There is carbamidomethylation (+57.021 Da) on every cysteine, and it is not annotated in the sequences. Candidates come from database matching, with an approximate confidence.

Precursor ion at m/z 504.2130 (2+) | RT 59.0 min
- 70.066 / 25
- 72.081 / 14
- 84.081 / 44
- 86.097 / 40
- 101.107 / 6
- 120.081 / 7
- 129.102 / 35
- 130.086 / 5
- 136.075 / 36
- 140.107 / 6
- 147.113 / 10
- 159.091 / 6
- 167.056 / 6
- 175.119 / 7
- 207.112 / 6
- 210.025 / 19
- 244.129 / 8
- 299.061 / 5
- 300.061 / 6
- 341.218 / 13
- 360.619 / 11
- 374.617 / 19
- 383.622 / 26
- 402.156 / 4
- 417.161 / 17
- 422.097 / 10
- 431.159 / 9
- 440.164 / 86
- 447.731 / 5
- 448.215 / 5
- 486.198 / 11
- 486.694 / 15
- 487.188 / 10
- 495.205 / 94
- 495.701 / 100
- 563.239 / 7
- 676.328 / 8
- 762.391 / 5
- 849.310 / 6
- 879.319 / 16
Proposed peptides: unidentified
Observed mass: 1006.411 Da

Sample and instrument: Species in the dataset: Homo sapiens and Mus musculus. Proteolysis was carried out with trypsin. The data come from Q Exactive.